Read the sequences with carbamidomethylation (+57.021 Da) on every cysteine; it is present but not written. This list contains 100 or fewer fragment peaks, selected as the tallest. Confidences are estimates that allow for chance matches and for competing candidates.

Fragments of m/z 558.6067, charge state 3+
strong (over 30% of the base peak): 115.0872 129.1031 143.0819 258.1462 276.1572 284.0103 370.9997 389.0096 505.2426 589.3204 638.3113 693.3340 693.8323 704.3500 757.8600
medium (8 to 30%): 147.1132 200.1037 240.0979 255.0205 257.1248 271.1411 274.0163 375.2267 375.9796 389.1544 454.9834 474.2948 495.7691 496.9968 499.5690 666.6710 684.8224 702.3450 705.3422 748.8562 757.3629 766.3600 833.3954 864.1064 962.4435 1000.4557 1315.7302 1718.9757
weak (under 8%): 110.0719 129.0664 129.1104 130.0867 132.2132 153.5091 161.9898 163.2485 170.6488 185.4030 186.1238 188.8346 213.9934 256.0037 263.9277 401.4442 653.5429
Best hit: AAQQGKQEEN[Deamidated]DVVEK (99%)
Chemical formula: C68H112N20O29
Calculated mass: 1672.7904 Da
Precursor error: +4.7 ppm
Share of listed intensity explained: 62%
Cleavages seen: 11 of 14
Neutral mass: 1672.798 Da
Explained peaks:
115.0872	a2
129.1031	y1-H2O
130.0867	y1-NH3
143.0819	b2
147.1132	y1
186.1238	internal GK
200.1037	internal AQ
257.1248	internal QQ
258.1462	y2-H2O
271.1411	b3
276.1572	y2
375.2267	y3
474.2948	y4
589.3204	y5
638.3113	y11^2+
693.3340	y12-H2O^2+
693.8323	y12-NH3^2+
702.3450	y12^2+
704.3500	y6
757.3629	y13-H2O^2+
757.8600	y13-NH3^2+
766.3600	y13^2+
833.3954	y7
962.4435	y8

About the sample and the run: The sample analysed here came from Homo sapiens. Digestion of the proteins employed trypsin. Fragmentation was done with HCD.